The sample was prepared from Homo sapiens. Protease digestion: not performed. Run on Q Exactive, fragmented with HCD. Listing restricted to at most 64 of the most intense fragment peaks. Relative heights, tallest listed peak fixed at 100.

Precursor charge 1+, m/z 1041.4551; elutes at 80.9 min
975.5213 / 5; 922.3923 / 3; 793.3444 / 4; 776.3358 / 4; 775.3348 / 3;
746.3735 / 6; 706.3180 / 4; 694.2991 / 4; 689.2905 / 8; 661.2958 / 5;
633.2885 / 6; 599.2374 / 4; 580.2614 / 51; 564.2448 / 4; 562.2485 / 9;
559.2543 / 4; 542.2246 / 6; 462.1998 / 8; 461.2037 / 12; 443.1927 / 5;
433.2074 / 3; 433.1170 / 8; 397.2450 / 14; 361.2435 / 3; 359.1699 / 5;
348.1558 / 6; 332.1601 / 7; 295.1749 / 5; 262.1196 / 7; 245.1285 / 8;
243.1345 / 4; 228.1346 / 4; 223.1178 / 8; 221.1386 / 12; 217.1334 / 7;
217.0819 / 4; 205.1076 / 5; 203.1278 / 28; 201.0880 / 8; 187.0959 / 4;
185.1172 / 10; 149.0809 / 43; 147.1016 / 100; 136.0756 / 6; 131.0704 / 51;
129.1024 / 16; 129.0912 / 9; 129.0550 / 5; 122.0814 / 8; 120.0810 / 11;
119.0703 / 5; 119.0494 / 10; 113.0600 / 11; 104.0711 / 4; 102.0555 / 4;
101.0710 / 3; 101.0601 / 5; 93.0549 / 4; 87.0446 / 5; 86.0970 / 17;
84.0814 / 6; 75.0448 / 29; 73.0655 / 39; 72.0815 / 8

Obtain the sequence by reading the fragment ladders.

With a charge of 1+, the precursor at m/z 1041.4551 amounts to 1040.448 Da as a neutral molecule.

Beginning at a proton (1.007), read the b ions from the N-terminus:
b2 201.0880: +200.0807 = a gap that could be A + E, or C + P
b3 348.1558: +147.0678 = F
b4 462.1998: +114.0440 = N
b5 559.2543: +97.0545 = P
b6 706.3180: +147.0637 = F
b7 793.3444: +87.0264 = S
b8 922.3923: +129.0479 = E
Spacing between the final b ion and MH+ minus water: 101.05 = T

Result: [200.0807]FNPFSET, incomplete where a mass is shown.

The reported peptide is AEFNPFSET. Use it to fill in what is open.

The gap of 200.0807 is AE, calculated 200.080.
The peptide's calculated mass is 1040.445 Da.

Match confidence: 99%
Assignments: 102.0555 imm. E, 120.0810 imm. F, 201.0880 b(2), 348.1558 b(3), 462.1998 b(4), 542.2246 b(5)-NH3, 559.2543 b(5), 562.2485 y(5)-H2O, 580.2614 y(5), 689.2905 b(6)-NH3, 694.2991 y(6), 706.3180 b(6), 775.3348 b(7)-H2O, 776.3358 b(7)-NH3, 793.3444 b(7), 922.3923 b(8)